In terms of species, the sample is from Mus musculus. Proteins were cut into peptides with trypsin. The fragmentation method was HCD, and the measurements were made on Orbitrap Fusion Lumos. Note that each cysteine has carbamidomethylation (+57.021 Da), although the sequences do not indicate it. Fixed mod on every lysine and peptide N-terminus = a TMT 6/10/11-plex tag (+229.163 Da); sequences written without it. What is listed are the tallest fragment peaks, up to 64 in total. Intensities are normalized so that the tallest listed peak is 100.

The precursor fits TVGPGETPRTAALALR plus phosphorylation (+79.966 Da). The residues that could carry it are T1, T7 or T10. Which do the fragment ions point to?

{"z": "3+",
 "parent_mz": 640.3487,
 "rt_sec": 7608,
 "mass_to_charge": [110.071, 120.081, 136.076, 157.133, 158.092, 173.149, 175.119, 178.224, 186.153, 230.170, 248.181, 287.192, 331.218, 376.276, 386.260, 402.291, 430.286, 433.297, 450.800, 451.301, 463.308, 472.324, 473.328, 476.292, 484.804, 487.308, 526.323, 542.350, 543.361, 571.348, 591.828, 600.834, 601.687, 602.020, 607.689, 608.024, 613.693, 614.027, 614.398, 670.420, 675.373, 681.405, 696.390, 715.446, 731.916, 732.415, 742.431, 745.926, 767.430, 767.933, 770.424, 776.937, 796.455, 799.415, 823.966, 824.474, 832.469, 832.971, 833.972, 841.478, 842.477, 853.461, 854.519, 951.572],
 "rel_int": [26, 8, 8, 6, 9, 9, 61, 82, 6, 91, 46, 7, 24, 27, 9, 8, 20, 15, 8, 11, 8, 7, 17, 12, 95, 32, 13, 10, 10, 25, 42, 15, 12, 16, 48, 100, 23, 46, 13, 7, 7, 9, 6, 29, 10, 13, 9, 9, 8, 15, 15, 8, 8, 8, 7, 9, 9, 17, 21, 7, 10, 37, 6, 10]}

y9++ at 484.804 and y7 at 715.446 will fit T7 but will not fit T10. Evidence: b1 at 331.218, b2 at 430.286 and b3 at 487.308. Fits T7. Does not fit T1. The modification is located at T7, i.e. TVGPGET(+79.97)PRTAALALR.

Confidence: firm
Assignments:
608.024  p-H3PO4+++ isotope
484.804  y9++
230.170  intact tag
175.119  y1
607.689  p-H3PO4+++
853.461  b7-H3PO4
487.308  b3
715.446  y7
331.218  b1
430.286  b2
770.424  b6
614.398  y6
526.323  y10-H3PO4++
732.415  b13-H3PO4++ isotope
476.292  y9-NH3++
543.361  y5
731.916  b13-H3PO4++
951.572  y9-NH3
742.431  a6
745.926  y15-H3PO4++
158.092  y1-NH3
402.291  a2
767.430  b14-H3PO4++
472.324  y4
675.373  b12-H3PO4++
696.390  y14-H3PO4++
854.519  y8-NH3